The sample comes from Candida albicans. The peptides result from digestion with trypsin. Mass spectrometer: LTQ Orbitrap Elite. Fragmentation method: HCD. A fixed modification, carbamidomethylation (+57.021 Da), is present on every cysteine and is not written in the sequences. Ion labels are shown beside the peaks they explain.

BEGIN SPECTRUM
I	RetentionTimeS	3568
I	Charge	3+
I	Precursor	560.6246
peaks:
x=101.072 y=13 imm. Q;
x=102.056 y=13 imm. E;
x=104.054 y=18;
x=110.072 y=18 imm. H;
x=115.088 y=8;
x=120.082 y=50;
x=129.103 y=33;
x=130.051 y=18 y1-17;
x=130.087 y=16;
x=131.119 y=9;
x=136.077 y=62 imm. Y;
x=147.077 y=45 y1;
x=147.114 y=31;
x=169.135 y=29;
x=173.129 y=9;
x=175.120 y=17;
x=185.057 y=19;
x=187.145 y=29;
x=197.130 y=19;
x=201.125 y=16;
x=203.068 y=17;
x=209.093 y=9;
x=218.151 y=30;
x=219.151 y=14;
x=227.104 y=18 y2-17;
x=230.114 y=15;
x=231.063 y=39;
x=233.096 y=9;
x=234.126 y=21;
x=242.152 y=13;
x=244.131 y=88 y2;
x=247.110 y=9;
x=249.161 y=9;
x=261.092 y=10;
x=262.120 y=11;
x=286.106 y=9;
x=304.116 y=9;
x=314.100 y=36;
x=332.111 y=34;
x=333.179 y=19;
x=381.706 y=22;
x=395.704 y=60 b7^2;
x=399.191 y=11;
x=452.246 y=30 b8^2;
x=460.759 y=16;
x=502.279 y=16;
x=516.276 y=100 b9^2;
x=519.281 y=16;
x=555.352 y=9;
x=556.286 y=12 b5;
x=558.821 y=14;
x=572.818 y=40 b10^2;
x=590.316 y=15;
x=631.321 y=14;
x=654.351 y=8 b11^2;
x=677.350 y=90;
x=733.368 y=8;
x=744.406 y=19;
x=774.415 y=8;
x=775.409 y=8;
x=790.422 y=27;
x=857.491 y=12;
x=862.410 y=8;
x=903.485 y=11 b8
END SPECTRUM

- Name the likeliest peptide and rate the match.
  1. NRPTSPHLQIYEPQ	0.99